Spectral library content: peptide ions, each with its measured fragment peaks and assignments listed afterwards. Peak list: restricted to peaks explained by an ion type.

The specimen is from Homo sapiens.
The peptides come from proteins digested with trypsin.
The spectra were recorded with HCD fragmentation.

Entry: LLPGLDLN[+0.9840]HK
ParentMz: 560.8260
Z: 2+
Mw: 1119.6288
| Mass | abundance | Annotation |
| --- | --- | --- |
| 110.073 | 50 | immonium H |
| 127.088 | 27 | int. PG-CO |
| 129.104 | 57 | y1-H2O |
| 130.087 | 31 | y1-NH3 |
| 147.114 | 65 | y1 |
| 155.083 | 136 | int. PG |
| 199.182 | 456 | a2 |
| 227.177 | 116 | b2 |
| 266.163 | 77 | y2-H2O |
| 268.167 | 44 | int. LPG |
| 284.174 | 242 | y2 |
| 383.197 | 117 | int. PGLD |
| 399.202 | 35 | y3 |
| 438.737 | 348 | y8-H2O++ |
| 447.743 | 999 | y8++ |
| 494.279 | 27 | y4-H2O |
| 496.278 | 25 | int. PGLDL |
| 512.290 | 67 | y4 |
| 609.306 | 38 | y5-H2O |
| 611.309 | 214 | int. PGLDLN[+0.9840] |
| 627.316 | 87 | y5 |
| 722.391 | 27 | y6-H2O |
| 740.401 | 62 | y6 |
| 779.415 | 82 | y7-H2O |
| 797.425 | 259 | y7 |
| 876.467 | 69 | y8-H2O |
| 894.477 | 496 | y8 |
Certainty: 99%

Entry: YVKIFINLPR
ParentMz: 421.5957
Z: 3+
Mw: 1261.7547
| Mass | abundance | Annotation |
| --- | --- | --- |
| 120.082 | 166 | immonium F |
| 136.077 | 999 | immonium Y |
| 175.120 | 201 | y1 |
| 235.146 | 377 | a2 |
| 255.147 | 365 | y2-NH3 |
| 263.142 | 98 | b2 |
| 272.173 | 728 | y2 |
| 385.257 | 165 | y3 |
| 482.279 | 294 | y4-NH3 |
| 499.302 | 985 | y4 |
| 504.318 | 127 | b4 |
| 651.396 | 141 | b5 |
| 759.463 | 124 | y6 |
| 872.543 | 110 | y7 |
Certainty: 99%